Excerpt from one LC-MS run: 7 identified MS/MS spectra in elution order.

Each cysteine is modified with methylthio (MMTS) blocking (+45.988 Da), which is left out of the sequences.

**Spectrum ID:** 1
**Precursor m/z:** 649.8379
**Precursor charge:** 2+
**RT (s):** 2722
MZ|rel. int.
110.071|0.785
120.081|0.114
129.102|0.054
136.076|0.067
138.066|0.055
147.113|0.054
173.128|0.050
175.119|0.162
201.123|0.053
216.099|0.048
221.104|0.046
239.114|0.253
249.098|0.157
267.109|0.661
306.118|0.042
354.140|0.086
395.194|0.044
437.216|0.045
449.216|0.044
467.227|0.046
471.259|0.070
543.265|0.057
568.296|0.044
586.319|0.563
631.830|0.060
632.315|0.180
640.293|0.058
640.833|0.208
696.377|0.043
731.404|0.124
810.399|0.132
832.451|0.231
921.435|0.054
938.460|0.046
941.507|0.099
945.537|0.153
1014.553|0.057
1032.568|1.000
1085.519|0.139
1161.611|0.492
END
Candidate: HESLTSLNLER
Estimated probability: 99%
Modified residues: none; Protein match: Protein FAM162A (Fam162a, Q4QQV3); Residues: 130-140; Protein's organism: Rattus norvegicus; Measured neutral mass: 1297.661 Da; Order not fixed by the main ion series: S6-E10
Peaks accounted for: {"110.071": "immonium H", "173.128": "int(SL-CO)", "175.119": "y1", "201.123": "int(SL)", "239.114": "a2", "249.098": "b2-H2O", "267.109": "b2", "354.140": "b3", "449.216": "b4-H2O", "467.227": "b4", "640.833": "prec-H2O++", "731.404": "y6", "832.451": "y7", "945.537": "y8", "1014.553": "y9-H2O", "1032.568": "y9", "1161.611": "y10"}

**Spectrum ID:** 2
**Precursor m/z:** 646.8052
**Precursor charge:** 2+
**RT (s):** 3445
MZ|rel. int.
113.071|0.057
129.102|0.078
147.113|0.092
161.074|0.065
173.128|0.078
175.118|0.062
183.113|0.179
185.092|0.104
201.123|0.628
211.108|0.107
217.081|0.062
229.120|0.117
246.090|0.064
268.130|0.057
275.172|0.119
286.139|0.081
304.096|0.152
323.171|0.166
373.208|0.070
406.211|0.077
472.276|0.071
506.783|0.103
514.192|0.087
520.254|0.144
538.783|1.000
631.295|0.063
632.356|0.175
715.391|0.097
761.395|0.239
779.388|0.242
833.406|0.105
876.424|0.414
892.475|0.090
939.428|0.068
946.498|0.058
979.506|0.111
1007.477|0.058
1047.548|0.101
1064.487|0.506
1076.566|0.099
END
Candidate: EVGMDLQNMGAK
Estimated probability: 99%
Modified residues: none; Protein match: Hydroxyacid-oxoacid transhydrogenase, mitochondrial (Adhfe1, Q4QQW3); Residues: 63-74; Protein's organism: Rattus norvegicus; Measured neutral mass: 1291.596 Da; Order not fixed by the main ion series: E1-V2, L6-Q7, G10-A11
Peaks accounted for: {"129.102": "y1-H2O", "147.113": "y1", "201.123": "a2", "211.108": "b2-H2O", "229.120": "b2", "246.090": "int(NM)", "268.130": "b3-H2O", "275.172": "y3", "286.139": "b3", "304.096": "int(GMD)", "406.211": "y4", "514.192": "b5-H2O", "520.254": "y5", "761.395": "y7", "876.424": "y8", "1064.487": "y10"}

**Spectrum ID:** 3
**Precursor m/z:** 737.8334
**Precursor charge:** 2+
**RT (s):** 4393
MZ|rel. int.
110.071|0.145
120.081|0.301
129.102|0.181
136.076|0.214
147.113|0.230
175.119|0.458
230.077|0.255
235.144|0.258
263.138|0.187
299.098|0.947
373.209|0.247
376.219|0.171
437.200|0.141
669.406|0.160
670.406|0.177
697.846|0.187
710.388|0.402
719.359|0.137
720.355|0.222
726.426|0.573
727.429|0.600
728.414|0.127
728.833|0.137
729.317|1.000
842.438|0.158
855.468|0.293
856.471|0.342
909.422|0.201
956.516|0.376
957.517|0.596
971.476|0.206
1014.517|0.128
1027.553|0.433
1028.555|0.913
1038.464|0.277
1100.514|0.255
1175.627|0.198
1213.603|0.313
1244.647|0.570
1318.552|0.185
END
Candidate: RGFQGSFEELCR
Estimated probability: 90%
Modified residues: only the fixed ones; Protein match: Long-chain-fatty-acid--CoA ligase 1 (Acsl1, P18163); Residues: 616-627; Protein's organism: Rattus norvegicus; Measured neutral mass: 1473.652 Da; Order not fixed by the main ion series: G2-E8, L10-C11
Peaks accounted for: {"120.081": "immonium F", "175.119": "y1", "437.200": "y3", "728.833": "prec-H2O++", "729.317": "prec-NH3++", "909.422": "b8", "1038.464": "b9", "1318.552": "y11"}

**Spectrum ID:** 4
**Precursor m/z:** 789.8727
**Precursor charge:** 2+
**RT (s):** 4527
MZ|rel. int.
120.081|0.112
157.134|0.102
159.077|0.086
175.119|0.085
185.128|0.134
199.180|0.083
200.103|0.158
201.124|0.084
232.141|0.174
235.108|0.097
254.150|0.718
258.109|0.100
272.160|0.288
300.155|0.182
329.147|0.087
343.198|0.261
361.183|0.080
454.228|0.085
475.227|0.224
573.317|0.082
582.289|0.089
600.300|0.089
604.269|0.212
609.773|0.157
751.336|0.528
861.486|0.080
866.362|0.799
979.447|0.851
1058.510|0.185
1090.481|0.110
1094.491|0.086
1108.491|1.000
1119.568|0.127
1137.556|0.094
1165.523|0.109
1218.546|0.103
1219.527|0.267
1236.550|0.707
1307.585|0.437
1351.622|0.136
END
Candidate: GTLAQELDFENEGR
Estimated probability: 99%
Modified residues: none; Protein match: AarF domain containing kinase 5 (Adck5, G3V9I7); Residues: 337-350; Protein's organism: Rattus norvegicus; Measured neutral mass: 1577.731 Da; Order not fixed by the main ion series: G1-T2
Peaks accounted for: {"120.081": "immonium F", "157.134": "int(LA-CO)", "159.077": "b2", "175.119": "y1", "185.128": "int(LA)", "200.103": "int(AQ)", "232.141": "y2", "254.150": "b3-H2O", "258.109": "int(QE)", "272.160": "b3", "329.147": "int(AQE)", "343.198": "b4", "361.183": "y3", "454.228": "b5-NH3", "475.227": "y4", "582.289": "b6-H2O", "600.300": "b6", "604.269": "y5", "609.773": "y10-H2O++", "751.336": "y6", "866.362": "y7", "979.447": "y8", "1090.481": "y9-H2O", "1108.491": "y9", "1219.527": "y10-NH3", "1236.550": "y10", "1307.585": "y11"}

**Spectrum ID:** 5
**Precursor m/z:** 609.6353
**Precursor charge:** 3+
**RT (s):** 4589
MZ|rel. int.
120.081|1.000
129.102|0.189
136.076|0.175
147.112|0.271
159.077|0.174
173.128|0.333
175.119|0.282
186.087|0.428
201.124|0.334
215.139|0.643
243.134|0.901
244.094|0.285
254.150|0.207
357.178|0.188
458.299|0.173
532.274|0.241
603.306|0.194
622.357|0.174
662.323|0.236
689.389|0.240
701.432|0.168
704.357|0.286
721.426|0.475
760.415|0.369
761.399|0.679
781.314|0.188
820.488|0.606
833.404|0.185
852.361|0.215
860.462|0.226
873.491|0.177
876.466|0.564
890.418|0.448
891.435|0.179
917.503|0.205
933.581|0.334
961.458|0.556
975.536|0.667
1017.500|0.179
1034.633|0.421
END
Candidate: ASIYGQFVAGETAEEVR
Estimated probability: 99%
Modified residues: none; Protein match: Hydroxyproline dehydrogenase (Prodh2, Q2V057); Residues: 78-94; Protein's organism: Rattus norvegicus; Measured neutral mass: 1825.884 Da; Order not fixed by the main ion series: A1-S2, I3-V8, E14-V16
Peaks accounted for: {"120.081": "immonium F", "136.076": "immonium Y", "159.077": "b2", "175.119": "y1", "254.150": "b3-H2O", "357.178": "int(VAGE)", "532.274": "y4", "603.306": "y5", "704.357": "y6", "833.404": "y7", "890.418": "y8", "961.458": "y9"}

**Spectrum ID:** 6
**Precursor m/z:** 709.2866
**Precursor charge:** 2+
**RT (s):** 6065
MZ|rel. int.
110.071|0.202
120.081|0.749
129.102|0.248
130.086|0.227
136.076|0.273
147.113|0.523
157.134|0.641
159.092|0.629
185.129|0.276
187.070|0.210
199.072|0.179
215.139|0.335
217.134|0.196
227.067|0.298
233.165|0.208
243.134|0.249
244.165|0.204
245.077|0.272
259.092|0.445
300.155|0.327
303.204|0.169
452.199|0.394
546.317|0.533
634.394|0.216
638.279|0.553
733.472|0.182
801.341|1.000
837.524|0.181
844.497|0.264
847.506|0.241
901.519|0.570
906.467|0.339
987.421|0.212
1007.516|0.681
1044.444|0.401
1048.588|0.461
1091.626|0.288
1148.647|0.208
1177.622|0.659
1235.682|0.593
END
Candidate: EDEGWYWCGVK
Estimated probability: 99%
Modified residues: only the fixed ones; Protein match: Polymeric immunoglobulin receptor (Pigr, P15083); Residues: 539-549; Protein's organism: Rattus norvegicus; Measured neutral mass: 1416.559 Da; Order not fixed by the main ion series: E1-D2, G9-V10
Peaks accounted for: {"129.102": "y1-H2O", "130.086": "y1-NH3", "136.076": "immonium Y", "147.113": "y1", "159.092": "immonium W", "227.067": "b2-H2O", "245.077": "b2", "303.204": "y3", "452.199": "y4", "638.279": "y5", "801.341": "y6", "987.421": "y7", "1044.444": "y8"}

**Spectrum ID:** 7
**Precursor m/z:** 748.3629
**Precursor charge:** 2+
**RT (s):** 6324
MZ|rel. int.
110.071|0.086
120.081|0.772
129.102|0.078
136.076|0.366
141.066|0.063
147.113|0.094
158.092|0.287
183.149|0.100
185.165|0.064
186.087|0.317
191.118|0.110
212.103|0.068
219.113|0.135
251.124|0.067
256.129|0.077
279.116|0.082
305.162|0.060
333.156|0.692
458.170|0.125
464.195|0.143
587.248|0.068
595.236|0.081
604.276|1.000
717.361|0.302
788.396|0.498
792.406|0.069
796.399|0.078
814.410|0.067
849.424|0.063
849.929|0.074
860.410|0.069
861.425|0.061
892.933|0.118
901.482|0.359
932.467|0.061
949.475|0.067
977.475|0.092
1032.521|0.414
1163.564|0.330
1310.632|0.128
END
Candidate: NAFMMIALPNMDK
Estimated probability: 99%
Modified residues: none; Protein match: Kynurenine 3-monooxygenase (Kmo, O88867); Residues: 219-231; Protein's organism: Rattus norvegicus; Measured neutral mass: 1494.711 Da; Order not fixed by the main ion series: N1-A2, P9-D12
Peaks accounted for: {"120.081": "immonium F", "129.102": "y1-H2O", "147.113": "y1", "158.092": "a2", "186.087": "b2", "191.118": "int(AF-CO)", "212.103": "int(PN)", "219.113": "int(AF)", "251.124": "int(FM-CO)", "279.116": "int(FM)", "305.162": "a3", "333.156": "b3", "458.170": "int(PNMD)", "464.195": "b4", "587.248": "y5-NH3", "595.236": "b5", "604.276": "y5", "717.361": "y6", "788.396": "y7", "901.482": "y8", "1032.521": "y9", "1163.564": "y10", "1310.632": "y11"}

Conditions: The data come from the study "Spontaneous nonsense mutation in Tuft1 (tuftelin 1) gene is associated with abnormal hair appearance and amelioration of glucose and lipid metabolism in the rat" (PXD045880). Origin (species): Rattus norvegicus. The sample: strain: BXH6 recombinant inbred; material: liver; genotype: Tuft1 nonsense mutant. Peptides were generated by digestion with trypsin. Fragment spectra were generated by HCD and measured on Orbitrap Exploris 480.